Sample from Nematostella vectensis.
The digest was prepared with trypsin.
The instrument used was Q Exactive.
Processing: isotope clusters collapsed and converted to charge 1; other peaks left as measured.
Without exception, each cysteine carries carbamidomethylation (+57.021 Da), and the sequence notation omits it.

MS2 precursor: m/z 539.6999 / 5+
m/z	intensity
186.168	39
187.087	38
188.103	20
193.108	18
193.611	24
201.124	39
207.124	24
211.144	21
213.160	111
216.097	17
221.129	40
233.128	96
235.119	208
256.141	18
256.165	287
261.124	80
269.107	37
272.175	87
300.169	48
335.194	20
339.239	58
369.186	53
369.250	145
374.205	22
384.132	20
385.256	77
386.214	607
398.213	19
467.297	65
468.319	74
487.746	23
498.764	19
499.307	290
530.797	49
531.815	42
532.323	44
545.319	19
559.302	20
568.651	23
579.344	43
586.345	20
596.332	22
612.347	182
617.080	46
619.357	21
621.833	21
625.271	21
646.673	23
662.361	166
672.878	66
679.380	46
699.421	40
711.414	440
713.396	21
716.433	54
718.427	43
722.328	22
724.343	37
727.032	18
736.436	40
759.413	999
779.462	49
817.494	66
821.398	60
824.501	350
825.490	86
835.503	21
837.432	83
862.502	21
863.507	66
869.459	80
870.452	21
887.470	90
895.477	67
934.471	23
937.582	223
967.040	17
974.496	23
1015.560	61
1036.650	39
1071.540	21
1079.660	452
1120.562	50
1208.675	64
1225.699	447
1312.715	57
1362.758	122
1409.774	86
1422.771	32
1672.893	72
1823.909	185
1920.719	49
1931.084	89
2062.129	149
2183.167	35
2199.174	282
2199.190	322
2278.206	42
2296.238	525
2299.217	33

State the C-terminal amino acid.
Arginine (R)

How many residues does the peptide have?
22 residues in total.

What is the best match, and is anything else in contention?
VLWPHMDIQVLHPLKQPYLPNR
Estimated confidence: 99%

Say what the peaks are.
* 386.214 = y3+ +PNR
* 193.611 = y3++
* 662.361 = y5+ +YL
* 759.413 = y6+ +P
* 887.470 = y7+ +Q
* 1015.560 = y8+ +K
* 1225.699 = y10+ +PL
* 1362.758 = y11+ +H
* 1931.084 = y16+
* 2062.129 = y17+ +M
* 2199.190 = y18+ +H
* 2296.238 = y19+ +P
* 213.160 = b2+ +VL
* 1120.562 = b9+
* 369.186 = y3-NH3+
* 870.452 = y7-NH3+
* 1208.675 = y10-NH3+
* 2278.206 = y19-H2O+
* 974.496 = b8-H2O+
* 487.746 = b8-H2O++
* 207.124 = internal PH-CO
* 211.144 = internal PL
* 233.128 = internal PY-CO
* 235.119 = internal PH
* 261.124 = internal PY
* 269.107 = internal HM
* 272.175 = internal LW-CO
* 300.169 = internal LW
* 339.239 = internal PLK
* 374.205 = internal PYL
* 384.132 = internal HMD
* 467.297 = internal PLKQ
* 722.328 = internal PHMDIQ